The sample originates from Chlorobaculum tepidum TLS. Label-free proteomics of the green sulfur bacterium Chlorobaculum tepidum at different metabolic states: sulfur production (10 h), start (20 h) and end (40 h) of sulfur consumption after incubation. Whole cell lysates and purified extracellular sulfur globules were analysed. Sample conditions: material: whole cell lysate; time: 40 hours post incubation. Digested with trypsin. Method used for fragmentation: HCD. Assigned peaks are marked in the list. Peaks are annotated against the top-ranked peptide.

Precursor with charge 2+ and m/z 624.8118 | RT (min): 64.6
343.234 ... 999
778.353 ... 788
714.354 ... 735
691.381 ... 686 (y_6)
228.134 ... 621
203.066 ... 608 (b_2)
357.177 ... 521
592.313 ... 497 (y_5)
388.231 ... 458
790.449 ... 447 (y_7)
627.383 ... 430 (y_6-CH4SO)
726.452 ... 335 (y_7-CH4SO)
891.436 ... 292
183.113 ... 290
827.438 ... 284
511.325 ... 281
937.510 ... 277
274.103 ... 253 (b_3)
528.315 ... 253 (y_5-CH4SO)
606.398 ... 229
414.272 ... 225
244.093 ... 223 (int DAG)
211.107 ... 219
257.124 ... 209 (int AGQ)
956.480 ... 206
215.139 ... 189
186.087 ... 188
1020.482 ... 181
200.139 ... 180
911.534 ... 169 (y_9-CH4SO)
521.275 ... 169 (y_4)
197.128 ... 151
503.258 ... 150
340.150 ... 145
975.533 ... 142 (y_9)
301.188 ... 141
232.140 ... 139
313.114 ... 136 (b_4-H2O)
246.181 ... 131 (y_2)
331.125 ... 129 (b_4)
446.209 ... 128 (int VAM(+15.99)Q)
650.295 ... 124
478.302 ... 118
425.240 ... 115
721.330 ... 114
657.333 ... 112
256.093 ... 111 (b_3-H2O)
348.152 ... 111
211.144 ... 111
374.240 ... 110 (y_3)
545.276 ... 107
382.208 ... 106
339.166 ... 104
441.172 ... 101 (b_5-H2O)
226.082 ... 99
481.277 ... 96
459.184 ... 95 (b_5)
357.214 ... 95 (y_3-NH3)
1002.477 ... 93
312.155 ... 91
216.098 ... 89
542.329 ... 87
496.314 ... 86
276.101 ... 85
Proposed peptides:
1. SDAGQVVAM(+15.99)QVK: 0.90
Formula: C51H89N15O19S
Calculated mass: 1247.6180 Da
Intensity explained: 36%
Backbone bonds with an ion: 9 of 11
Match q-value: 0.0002
Organism: Chlorobaculum tepidum
Neutral mass: 1247.609 Da